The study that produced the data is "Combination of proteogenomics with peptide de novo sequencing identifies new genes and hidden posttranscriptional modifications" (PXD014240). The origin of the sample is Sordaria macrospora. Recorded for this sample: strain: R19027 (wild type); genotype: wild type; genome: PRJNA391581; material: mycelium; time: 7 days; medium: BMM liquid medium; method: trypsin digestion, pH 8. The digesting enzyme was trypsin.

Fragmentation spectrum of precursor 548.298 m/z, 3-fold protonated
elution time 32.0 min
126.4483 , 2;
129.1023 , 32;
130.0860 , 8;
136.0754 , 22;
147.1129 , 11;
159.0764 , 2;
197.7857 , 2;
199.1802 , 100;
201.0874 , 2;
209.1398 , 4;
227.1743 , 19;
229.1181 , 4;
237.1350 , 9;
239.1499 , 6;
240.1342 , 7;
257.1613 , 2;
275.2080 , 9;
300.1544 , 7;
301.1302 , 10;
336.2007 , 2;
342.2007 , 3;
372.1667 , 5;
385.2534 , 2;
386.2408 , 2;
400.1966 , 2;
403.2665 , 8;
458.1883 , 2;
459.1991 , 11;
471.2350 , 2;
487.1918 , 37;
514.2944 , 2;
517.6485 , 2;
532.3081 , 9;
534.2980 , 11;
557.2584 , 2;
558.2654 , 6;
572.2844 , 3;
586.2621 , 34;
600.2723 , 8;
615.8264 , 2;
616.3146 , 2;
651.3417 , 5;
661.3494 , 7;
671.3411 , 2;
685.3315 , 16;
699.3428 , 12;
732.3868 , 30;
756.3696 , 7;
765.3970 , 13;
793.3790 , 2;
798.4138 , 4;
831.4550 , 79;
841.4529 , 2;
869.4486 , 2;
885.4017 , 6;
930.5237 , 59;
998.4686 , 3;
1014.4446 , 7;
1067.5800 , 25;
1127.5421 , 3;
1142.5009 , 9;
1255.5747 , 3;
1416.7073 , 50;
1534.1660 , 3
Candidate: LLDAYHVVAEEQKK [high]
Mods: none
Formula: C74H119N19O23
Calculated mass: 1641.8726 Da
Share of listed intensity explained: 78%
Bonds covered: 13 of 13
Source protein: Stress-response A/B barrel domain-containing protein (SMACR_02890, A0A8S8ZNL7)
Position in protein: 27-40
Explained peaks: y1-H2O 129.1023; y1-NH3 130.0860; imm. Y 136.0754; y1 147.1129; a2 199.1802; internal AE 201.0874; internal HV-CO 209.1398; b2 227.1743; internal LD 229.1181; internal HV 237.1350; internal QK 257.1613; y2 275.2080; internal LDA 300.1544; internal YH 301.1302; internal HVV 336.2007; b3 342.2007; internal AYH 372.1667; y3-H2O 385.2534; y3-NH3 386.2408; internal YHV 400.1966; y3 403.2665; internal AEEQ 458.1883; internal AYHV 471.2350; internal DAYH 487.1918; y4-H2O 514.2944; y4 532.3081; y9++ 534.2980; y10++ 615.8264; y11++ 651.3417; y5 661.3494; y6 732.3868; y13++ 765.3970; y7 831.4550; y8 930.5237; y9 1067.5800; y12 1416.7073